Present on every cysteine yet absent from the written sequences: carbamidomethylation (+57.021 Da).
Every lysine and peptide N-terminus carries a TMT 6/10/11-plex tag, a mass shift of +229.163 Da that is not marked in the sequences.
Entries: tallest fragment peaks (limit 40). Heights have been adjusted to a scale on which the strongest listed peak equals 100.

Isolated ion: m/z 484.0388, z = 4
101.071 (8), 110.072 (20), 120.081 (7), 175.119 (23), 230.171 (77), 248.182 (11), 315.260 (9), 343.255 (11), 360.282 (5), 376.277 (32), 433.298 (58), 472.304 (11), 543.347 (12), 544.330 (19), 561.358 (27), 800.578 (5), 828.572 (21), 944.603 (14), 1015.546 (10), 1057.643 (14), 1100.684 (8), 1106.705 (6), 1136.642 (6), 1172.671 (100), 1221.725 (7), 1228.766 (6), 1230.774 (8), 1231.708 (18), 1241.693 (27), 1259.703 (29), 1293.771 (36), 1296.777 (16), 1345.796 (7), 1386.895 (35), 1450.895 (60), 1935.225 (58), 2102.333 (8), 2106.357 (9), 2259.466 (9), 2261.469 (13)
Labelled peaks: 376.277 = y1 +K; 433.298 = y2 +G; 561.358 = y3 +Q; 343.255 = b1 +L; 828.572 = b3 +QK; 472.304 = b4²⁺ +D; 1057.643 = b5 +N; 1172.671 = b6 +D; 1259.703 = b7 +S; 543.347 = y3-H2O; 544.330 = y3-NH3; 1241.693 = b7-H2O; 315.260 = a1; 800.578 = a3; 1231.708 = a7; 101.071 = imm Q; 230.171 = intact tag
Candidate: LQKDNDSLQGK, probability 0.99
Modifications: only the fixed ones
Formula: C75[13C]12H148N19[15N]3O26
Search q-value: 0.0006
Organism: Homo sapiens
Observed mass: 1932.126 Da

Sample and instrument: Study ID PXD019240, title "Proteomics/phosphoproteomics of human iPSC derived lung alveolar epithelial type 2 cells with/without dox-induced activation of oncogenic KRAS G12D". Organism(s): Homo sapiens. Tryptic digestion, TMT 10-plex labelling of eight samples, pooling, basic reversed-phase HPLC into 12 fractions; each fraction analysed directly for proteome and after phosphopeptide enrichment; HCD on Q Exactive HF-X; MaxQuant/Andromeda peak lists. Sample conditions: strain: iPSC line with NKX2-1 GFP and SFTPC tdTomato reporters; material: iPSC-derived alveolar epithelial type 2 cells; genotype: doxycycline-inducible KRAS G12D in AAVS1; extract: whole proteome; tmt mix: doxycycline vs vehicle. Enzyme: trypsin. MS/MS acquired on Q Exactive HF-X. Multiply charged fragments may be listed at their singly charged m/z, since the data were charge-deconvoluted.